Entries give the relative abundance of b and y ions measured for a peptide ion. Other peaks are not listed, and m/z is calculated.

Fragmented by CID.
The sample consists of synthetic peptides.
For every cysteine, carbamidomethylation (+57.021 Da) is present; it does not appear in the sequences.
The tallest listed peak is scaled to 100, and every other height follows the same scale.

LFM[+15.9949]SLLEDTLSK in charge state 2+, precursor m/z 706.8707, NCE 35
234.14/4 y2+
261.16/4 b2+
347.23/3 y3+
408.20/12 b3+
448.28/8 y4+
495.23/5 b4+
563.30/21 y5+
576.79/28 y10++
608.31/26 b5+
650.33/14 y11++
692.35/48 y6+
721.40/9 b6+
805.43/100 y7+
850.44/7 b7+
918.51/13 y8+
965.46/4 b8+
1005.55/47 y9+
1066.51/4 b9+
1152.58/26 y10+
1179.60/4 b10+
1266.63/3 b11+

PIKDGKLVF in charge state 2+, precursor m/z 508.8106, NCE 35
166.09/5 y1+
211.14/8 b2+
265.15/4 y2+
339.24/3 b3+
376.74/4 b7++
378.24/1 y3+
403.74/11 y7++
426.27/100 b8++
454.27/4 b4+
460.28/4 y8++
563.36/5 y5+
639.38/6 b6+
678.38/11 y6+
752.47/7 b7+
806.48/28 y7+
851.53/7 b8+
919.56/2 y8+

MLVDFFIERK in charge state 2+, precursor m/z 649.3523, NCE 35
245.13/47 b2+
303.21/36 y2+
344.20/15 b3+
346.71/2 y5++
420.24/19 y6++
432.26/25 y3+
459.23/34 b4+
477.76/11 y7++
527.29/89 y8++
545.34/25 y4+
576.30/6 b9++
583.83/34 y9++
606.30/11 b5+
692.41/58 y5+
753.36/9 b6+
839.48/100 y6+
866.45/4 b7+
954.50/81 y7+
995.49/8 b8+
1053.57/64 y8+
1151.59/23 b9+
1166.66/4 y9+